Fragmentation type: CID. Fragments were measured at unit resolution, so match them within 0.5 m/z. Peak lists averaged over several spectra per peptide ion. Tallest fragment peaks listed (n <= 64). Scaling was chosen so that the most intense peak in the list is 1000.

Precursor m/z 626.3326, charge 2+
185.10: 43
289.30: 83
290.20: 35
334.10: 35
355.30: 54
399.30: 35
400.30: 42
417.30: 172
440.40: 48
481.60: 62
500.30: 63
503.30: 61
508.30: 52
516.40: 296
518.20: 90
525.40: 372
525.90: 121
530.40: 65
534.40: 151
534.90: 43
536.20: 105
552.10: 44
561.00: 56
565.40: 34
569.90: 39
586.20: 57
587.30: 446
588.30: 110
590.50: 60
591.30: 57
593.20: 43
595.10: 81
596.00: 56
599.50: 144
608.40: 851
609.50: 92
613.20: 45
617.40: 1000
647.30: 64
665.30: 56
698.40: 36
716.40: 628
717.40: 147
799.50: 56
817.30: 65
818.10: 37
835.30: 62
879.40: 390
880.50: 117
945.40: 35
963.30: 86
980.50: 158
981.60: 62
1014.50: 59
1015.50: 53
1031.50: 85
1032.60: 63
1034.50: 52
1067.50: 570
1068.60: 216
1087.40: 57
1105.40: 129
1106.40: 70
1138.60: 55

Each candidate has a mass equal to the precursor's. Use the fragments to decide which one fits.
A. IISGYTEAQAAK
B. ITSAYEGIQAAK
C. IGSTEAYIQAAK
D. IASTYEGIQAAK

D
Matching the b and y ions to the spectrum gives 10 for A, 15 for B, 9 for C and 19 for D.

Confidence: 0.99
Fragment matches:
289.30	y3
417.30	y4
530.40	y5
587.30	y6
716.40	y7
879.40	y8
980.50	y9
1067.50	y10
534.40	y10^2
1138.60	y11
569.90	y11^2
185.10	b2
536.20	b5
665.30	b6
835.30	b8
963.30	b9
1034.50	b10
1105.40	b11
698.40	y7-H2O
525.40	y10-H2O^2
355.30	b4-H2O
518.20	b5-H2O
647.30	b6-H2O
817.30	b8-H2O
945.40	b9-H2O
508.30	a5
617.40	precursor-H2O^2
588.30	y6+i
717.40	y7+i
880.50	y8+i
981.60	y9+i
1068.60	y10+i
1106.40	b11+i